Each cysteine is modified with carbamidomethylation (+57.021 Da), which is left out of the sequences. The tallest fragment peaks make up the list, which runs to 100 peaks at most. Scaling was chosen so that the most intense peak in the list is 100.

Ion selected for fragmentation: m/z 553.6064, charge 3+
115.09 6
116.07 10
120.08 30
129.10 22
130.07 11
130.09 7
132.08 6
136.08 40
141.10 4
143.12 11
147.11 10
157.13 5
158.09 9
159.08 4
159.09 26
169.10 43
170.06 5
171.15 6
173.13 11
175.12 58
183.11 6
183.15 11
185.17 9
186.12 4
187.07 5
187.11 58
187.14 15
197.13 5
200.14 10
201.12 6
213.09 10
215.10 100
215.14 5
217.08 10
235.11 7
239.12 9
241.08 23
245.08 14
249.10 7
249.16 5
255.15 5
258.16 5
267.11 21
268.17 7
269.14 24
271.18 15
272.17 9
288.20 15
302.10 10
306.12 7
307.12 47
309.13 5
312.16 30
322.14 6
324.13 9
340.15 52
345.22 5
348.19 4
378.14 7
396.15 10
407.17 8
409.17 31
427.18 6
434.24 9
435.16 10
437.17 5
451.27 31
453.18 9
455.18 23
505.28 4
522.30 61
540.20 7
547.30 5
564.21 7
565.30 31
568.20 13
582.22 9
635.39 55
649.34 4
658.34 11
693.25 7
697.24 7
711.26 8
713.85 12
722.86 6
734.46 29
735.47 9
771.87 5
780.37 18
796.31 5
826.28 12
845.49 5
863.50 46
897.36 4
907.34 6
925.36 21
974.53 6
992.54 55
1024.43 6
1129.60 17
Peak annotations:
| m/z | ion |
|---|---|
| 175.12 | y1 +R |
| 288.20 | y2 +L |
| 451.27 | y3 +Y |
| 522.30 | y4 +A |
| 635.39 | y5 +L |
| 734.46 | y6 +V |
| 863.50 | y7 +E |
| 992.54 | y8 +E |
| 1129.60 | y9 +H |
| 565.30 | y9++ |
| 658.34 | y11++ +GE |
| 722.86 | y12++ +E |
| 780.37 | y13++ +D |
| 215.10 | b2 +VD |
| 796.31 | b7 |
| 925.36 | b8 +E |
| 1024.43 | b9 +V |
| 158.09 | y1-NH3 |
| 271.18 | y2-NH3 |
| 434.24 | y3-NH3 |
| 505.28 | y4-NH3 |
| 845.49 | y7-H2O |
| 974.53 | y8-H2O |
| 713.85 | y12-H2O++ |
| 907.34 | b8-H2O |
| 187.11 | a2 |
| 897.36 | a8 |
| 159.08 | int(EG-CO) |
| 187.07 | int(EG) |
| 217.08 | int(DE-CO) |
| 235.11 | int(AY) |
| 239.12 | int(EH-CO) |
| 245.08 | int(DE) |
| 249.10 | int(EH-H2O) |
| 267.11 | int(EH) |
| 302.10 | int(DEG) |
| 306.12 | int(GEH-H2O) |
| 324.13 | int(GEH) |
| 348.19 | int(LAY) |
| 378.14 | int(EHE-H2O) |
| 396.15 | int(EHE) |
| 453.18 | int(EGEH) |
| 136.08 | Imm-Y |
Possible identities:
1) VDEGEHEEVLAYLR: secure, 99%
Modifications: none | Monoisotopic mass: 1657.7948 Da | Precursor mass error: +1.6 ppm | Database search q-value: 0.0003 | Observed mass: 1657.797 Da | Order taken from the database: G4-E5

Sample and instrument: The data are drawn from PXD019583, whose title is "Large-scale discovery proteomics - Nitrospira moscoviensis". The sample was sourced from Nitrospira moscoviensis. Conditions of this sample: strain: M-1; genome: NZ_CP011801.1; material: cells; medium: NOB mineral salts medium with nitrite; setting: membrane bioreactor, steady state; extract: membrane protein fraction (DDM solubilised). Proteins were subjected to digestion with trypsin. Acquired on Q Exactive.